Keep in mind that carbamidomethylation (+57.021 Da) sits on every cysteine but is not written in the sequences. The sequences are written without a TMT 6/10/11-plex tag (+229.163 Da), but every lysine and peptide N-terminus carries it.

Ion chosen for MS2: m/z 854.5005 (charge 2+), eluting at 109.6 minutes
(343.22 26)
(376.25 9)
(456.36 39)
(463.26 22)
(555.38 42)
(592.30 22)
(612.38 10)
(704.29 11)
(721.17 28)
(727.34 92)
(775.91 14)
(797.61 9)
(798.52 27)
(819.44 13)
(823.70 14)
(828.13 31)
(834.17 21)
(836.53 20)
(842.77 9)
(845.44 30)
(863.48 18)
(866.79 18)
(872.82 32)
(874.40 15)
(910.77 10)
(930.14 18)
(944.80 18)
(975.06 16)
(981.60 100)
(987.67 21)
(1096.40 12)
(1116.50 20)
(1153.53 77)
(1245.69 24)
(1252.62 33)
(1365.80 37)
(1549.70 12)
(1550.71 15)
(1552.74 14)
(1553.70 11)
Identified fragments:
376.25,y1 +K
463.26,y2 +S
592.30,y3 +E
721.17,y4 +E
981.60,y6 +FI
1096.40,y7 +D
1153.53,y8 +G
1252.62,y9 +V
1365.80,y10 +L
343.22,b1 +L
456.36,b2 +L
555.38,b3 +V
612.38,b4 +G
727.34,b5 +D
874.40,b6 +F
987.67,b7 +I
1116.50,b8 +E
1245.69,b9 +E
704.29,y4-NH3
845.44,precursor-H2O++
Top hit: LLVGDFIEESK
Confidence: high
Chemical formula: C73[13C]8H132N14[15N]2O23
Explained intensity: 66%
Organism: Mus musculus
Precursor neutral mass: 1706.986 Da

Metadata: Origin (species): Mus musculus. Protein cleavage by trypsin. Fragmentation = CID. Fragment tolerance: 0.5 m/z.